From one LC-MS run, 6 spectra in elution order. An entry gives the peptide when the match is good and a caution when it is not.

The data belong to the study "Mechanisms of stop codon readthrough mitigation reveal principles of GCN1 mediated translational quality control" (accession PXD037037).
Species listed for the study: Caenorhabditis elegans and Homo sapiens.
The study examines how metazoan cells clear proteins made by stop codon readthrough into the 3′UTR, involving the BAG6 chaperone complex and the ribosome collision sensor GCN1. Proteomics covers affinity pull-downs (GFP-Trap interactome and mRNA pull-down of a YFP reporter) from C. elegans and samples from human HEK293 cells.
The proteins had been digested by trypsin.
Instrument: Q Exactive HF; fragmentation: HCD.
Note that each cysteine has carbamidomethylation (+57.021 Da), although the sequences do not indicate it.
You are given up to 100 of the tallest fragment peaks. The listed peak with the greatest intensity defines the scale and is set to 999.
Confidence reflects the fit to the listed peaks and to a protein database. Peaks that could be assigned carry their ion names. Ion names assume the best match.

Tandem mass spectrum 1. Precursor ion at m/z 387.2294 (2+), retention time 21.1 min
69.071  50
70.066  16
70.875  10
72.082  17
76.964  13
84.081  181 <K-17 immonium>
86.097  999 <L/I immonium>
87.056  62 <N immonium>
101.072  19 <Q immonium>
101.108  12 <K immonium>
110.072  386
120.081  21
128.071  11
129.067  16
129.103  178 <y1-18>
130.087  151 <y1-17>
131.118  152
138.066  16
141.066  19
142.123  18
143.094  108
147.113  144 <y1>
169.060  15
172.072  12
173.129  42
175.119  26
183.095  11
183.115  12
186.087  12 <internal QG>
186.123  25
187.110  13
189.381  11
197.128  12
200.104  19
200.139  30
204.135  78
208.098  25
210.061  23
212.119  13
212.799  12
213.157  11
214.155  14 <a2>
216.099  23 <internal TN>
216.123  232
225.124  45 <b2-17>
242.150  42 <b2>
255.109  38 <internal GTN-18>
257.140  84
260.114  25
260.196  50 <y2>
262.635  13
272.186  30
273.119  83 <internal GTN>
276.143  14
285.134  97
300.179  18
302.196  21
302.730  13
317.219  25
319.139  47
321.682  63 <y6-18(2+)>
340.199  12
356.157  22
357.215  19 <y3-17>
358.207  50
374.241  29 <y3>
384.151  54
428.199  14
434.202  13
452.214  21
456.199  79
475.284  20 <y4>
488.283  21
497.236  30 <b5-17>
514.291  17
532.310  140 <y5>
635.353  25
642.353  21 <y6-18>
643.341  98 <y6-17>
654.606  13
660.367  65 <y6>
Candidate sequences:
1. IQGTNIK - 0.98
Chemical formula: C33H60N10O11

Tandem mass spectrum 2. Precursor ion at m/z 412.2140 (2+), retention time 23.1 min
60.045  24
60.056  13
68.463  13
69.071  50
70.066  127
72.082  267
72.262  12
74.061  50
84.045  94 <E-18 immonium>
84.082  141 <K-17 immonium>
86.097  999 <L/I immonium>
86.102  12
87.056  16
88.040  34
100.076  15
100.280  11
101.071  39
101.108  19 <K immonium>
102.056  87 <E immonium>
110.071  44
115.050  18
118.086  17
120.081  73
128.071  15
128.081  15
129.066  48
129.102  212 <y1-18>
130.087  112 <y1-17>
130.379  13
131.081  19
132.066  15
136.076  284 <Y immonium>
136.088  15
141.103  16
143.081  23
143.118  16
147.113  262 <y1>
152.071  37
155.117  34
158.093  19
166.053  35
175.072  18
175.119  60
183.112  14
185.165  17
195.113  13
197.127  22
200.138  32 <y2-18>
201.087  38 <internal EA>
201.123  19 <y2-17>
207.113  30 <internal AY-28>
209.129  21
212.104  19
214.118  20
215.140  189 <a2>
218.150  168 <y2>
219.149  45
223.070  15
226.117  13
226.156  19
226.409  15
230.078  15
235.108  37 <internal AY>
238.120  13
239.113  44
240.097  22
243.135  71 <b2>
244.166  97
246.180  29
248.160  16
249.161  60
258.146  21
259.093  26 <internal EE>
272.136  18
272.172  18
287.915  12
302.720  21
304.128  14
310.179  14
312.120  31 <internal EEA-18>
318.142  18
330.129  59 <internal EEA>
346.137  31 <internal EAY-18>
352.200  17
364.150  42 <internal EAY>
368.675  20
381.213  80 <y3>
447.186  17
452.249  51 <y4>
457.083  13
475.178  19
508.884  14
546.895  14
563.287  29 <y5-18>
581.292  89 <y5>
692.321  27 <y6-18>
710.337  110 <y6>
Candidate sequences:
1. IEEAYAK - 0.95
Chemical formula: C37H58N8O13

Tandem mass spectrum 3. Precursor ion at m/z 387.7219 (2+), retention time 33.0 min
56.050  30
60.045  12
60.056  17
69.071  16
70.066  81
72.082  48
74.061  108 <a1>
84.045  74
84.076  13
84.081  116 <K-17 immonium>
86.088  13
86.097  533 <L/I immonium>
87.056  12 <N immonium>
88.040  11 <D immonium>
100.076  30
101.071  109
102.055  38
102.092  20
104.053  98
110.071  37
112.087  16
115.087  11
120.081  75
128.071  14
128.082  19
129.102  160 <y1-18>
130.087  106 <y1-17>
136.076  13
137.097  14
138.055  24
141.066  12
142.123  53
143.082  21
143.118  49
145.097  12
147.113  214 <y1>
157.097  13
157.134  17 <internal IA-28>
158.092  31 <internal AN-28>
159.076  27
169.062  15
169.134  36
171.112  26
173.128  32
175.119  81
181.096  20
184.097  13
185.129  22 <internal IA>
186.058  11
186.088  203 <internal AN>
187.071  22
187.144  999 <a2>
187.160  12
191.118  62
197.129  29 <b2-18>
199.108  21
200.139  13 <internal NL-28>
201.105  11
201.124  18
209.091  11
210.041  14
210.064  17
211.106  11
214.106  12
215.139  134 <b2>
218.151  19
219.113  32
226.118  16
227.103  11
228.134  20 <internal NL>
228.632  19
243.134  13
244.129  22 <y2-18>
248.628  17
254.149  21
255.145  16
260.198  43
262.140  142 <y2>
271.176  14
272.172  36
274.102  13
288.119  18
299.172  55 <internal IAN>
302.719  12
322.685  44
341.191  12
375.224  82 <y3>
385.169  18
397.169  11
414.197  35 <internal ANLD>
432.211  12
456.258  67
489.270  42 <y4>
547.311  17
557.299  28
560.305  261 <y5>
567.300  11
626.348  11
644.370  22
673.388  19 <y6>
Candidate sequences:
1. TIANLDK - 0.98
Chemical formula: C33H59N9O12

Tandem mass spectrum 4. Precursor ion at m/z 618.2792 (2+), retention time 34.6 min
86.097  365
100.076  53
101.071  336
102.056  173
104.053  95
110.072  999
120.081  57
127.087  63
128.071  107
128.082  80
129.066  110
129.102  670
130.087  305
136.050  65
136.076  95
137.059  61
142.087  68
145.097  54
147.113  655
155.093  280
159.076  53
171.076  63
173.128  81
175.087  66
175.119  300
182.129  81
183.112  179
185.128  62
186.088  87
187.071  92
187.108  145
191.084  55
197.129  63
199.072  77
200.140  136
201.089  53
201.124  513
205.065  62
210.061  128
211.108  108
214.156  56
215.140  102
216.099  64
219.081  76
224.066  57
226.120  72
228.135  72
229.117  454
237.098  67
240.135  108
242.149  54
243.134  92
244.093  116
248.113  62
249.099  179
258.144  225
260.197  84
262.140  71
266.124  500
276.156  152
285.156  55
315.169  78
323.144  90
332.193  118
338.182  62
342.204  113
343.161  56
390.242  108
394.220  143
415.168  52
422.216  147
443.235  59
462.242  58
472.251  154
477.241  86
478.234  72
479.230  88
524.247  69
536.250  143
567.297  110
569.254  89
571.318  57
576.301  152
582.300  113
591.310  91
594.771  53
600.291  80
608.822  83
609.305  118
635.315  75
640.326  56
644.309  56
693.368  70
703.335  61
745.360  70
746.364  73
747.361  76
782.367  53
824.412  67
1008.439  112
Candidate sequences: none found

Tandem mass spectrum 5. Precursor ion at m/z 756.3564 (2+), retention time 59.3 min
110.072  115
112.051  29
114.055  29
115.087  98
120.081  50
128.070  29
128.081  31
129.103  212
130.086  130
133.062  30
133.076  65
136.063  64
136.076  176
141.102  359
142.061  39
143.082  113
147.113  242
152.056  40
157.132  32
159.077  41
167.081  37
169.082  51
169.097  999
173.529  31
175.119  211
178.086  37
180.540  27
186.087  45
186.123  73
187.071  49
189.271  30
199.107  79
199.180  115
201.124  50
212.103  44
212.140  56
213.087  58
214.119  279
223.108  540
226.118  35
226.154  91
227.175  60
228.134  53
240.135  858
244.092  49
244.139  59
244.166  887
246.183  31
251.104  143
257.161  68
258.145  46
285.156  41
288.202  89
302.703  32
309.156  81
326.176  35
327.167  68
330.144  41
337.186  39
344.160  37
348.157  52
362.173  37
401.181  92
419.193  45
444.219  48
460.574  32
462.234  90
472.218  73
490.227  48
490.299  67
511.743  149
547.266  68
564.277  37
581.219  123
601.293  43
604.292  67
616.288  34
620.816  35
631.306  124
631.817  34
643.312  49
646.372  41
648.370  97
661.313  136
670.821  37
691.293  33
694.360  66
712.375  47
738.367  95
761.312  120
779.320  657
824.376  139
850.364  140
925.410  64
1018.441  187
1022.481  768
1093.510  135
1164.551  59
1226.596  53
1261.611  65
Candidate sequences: no confident match

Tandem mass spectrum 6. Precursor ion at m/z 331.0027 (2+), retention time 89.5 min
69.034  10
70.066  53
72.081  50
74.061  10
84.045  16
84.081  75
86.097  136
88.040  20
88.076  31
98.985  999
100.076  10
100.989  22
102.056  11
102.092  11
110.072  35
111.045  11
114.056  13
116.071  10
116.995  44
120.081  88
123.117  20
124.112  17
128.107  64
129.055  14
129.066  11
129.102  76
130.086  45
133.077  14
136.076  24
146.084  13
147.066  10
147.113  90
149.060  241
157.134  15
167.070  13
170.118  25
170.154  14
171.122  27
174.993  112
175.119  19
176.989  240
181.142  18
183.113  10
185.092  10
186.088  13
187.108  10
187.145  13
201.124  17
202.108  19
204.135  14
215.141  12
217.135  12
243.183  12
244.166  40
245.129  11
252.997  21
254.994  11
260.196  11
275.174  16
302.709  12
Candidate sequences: none found